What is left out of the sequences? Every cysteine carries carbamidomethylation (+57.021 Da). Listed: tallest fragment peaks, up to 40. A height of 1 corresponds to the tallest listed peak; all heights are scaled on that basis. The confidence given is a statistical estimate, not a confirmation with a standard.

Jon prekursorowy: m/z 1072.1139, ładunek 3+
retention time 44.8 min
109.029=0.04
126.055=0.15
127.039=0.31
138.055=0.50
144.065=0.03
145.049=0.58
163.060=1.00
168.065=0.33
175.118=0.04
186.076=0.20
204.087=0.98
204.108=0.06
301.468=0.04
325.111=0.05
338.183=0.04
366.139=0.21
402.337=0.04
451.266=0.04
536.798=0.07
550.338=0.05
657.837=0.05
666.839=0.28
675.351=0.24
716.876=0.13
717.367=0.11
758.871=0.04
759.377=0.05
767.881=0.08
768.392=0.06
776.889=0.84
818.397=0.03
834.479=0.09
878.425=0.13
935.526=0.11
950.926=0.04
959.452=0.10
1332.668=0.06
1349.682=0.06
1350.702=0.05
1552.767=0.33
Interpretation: YN(+1864.63)HTGQVVIYR
Conf.: fairly confident
Alternative assignments: none found
Modified residues: an N-glycan of composition HexNAc2Hex9 on N2
Chemical formula: C131H208N20O72
Theoretical neutral mass: 3213.3229 Da
Precursor mass error: -1.0 ppm
Explained intensity: 57%
Measured neutral mass: 3213.320 Da
Annotation: [(175.118, "y1"), (338.183, "y2"), (451.266, "y3"), (550.338, "y4"), (834.479, "y7"), (935.526, "y8"), (536.798, "y9^2"), (138.055, "HexNAc fragment oxonium"), (144.065, "HexNAc fragment oxonium"), (168.065, "HexNAc-2H2O oxonium"), (186.076, "HexNAc-H2O oxonium"), (204.087, "HexNAc oxonium"), (366.139, "HexHexNAc oxonium"), (675.351, "Y0^2"), (776.889, "Y1^2"), (878.425, "Y2^2"), (959.452, "Y3^2"), (1349.682, "Y0"), (1552.767, "Y1")]

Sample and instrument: Sample organism: Sus scrofa domesticus. Proteins were proteolysed with trypsin. Peptides were fragmented with HCD and the spectra were recorded on Q Exactive HF.